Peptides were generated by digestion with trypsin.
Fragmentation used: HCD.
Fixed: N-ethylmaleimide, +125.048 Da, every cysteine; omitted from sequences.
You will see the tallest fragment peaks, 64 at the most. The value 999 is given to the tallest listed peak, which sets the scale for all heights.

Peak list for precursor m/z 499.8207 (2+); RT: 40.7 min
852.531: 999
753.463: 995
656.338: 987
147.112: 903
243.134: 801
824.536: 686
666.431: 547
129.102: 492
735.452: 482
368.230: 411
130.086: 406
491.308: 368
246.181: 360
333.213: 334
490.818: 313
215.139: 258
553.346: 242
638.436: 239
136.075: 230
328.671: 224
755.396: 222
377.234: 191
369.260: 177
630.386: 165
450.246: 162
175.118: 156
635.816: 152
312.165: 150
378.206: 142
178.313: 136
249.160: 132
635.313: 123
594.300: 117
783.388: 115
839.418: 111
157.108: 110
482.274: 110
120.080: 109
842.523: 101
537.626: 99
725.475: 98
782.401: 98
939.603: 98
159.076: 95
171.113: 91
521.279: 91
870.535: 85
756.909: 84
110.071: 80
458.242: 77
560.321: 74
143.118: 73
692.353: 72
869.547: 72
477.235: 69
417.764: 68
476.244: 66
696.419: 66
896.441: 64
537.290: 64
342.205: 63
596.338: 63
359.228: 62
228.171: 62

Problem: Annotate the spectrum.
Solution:
* 129.102 = y1-H2O
* 130.086 = y1-NH3
* 147.112 = y1
* 215.139 = y4-NH3++
* 228.171 = y2-H2O
* 246.181 = y2
* 333.213 = y3
* 368.230 = b7-H2O++
* 369.260 = b3
* 377.234 = b7++
* 417.764 = b8-H2O++
* 490.818 = p-H2O++
* 491.308 = p-NH3++
* 553.346 = b5
* 630.386 = y6
* 638.436 = a6
* 666.431 = b6
* 735.452 = b7-H2O
* 753.463 = b7
* 824.536 = a8
* 852.531 = b8

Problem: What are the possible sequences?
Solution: RVLPSISVK (prob. 0.99)

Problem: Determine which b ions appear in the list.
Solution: b3, b5, b6, b7 and b8.

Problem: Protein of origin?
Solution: DNA-directed RNA polymerase subunit (FGENESH: predicted gene_5.196, A0A0K3CE40, Rhodotorula toruloides), residues 1610 to 1618 (shared; other genes: 2).